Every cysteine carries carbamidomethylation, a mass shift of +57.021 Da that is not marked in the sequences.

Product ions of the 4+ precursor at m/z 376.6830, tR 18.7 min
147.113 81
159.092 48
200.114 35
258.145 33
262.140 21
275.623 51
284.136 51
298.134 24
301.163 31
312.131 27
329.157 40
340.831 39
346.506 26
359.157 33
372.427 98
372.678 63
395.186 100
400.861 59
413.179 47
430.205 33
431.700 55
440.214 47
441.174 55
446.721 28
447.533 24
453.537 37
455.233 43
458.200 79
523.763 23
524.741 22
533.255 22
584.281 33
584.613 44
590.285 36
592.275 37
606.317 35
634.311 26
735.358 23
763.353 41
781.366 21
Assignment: [+43.0058]-REEHQRWYEK
How sure: 0.80
Neutral mass: 1502.703 Da
Fragment matches: {"147.113": "y1", "455.233": "y6²⁺", "523.763": "y7²⁺", "200.114": "b1", "329.157": "b2", "458.200": "b3", "298.134": "b4²⁺", "440.214": "b6²⁺", "533.255": "b7²⁺", "258.145": "y2-H2O", "446.721": "y6-NH3²⁺", "312.131": "b2-NH3", "441.174": "b3-NH3", "431.700": "b6-NH3²⁺", "524.741": "b7-NH3²⁺", "301.163": "a2", "430.205": "a3", "372.427": "parent-NH3⁴⁺", "634.311": "int QRWY", "159.092": "Imm-W", "372.678": "parent-NH3⁴⁺ isotope"}

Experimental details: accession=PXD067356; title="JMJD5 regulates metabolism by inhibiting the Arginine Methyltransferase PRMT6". Organisms in this study: Homo sapiens and Mus musculus. The sample: genotype: JMJD5 wild type. Protease used: trypsin. The instrument was Orbitrap Fusion Lumos, and the fragmentation method was HCD.